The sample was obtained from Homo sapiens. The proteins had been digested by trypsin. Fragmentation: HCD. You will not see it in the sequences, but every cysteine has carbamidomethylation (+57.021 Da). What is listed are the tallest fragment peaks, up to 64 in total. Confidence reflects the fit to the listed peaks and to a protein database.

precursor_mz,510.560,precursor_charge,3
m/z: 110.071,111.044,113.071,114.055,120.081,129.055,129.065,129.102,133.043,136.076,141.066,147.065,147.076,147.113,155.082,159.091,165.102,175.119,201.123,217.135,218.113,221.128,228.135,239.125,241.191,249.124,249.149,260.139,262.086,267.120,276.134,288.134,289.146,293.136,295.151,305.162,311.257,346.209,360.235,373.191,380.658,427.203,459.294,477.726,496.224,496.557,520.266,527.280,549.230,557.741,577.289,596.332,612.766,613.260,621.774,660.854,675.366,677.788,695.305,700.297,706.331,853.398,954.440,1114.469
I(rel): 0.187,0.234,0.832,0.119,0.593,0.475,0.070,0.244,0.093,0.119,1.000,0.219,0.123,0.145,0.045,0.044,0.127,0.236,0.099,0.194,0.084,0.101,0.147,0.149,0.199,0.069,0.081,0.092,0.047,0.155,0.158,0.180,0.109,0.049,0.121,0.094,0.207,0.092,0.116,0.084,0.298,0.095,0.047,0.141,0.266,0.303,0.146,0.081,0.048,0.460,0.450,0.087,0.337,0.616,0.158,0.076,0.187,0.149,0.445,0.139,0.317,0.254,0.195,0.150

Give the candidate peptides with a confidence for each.
(+43.01)-PFQCTFEGCGKR
Probability correct: 99%

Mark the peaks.
175.12 y1; 360.24 y3; 520.27 y4; 577.29 y5; 289.15 y5^2; 706.33 y6; 853.40 y7; 427.20 y7^2; 954.44 y8; 477.73 y8^2; 1114.47 y9; 557.74 y9^2; 621.77 y10^2; 695.31 y11^2; 141.07 b1; 288.13 b2; 549.23 y9-NH3^2; 612.77 y10-H2O^2; 613.26 y10-NH3^2; 113.07 a1; 260.14 a2; 221.13 int. TF-CO; 249.12 int. TF; 262.09 int. CT; 276.13 int. FQ; 120.08 F immonium; 133.04 C(cam) immonium

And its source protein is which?
Transcriptional repressor protein YY1 (YY1, P25490), residues 352 to 363; the same sequence is also encoded elsewhere (other genes: 1).

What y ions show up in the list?
y1, y3, y4, y5, y6, y7, y8, y9, y10 and y11.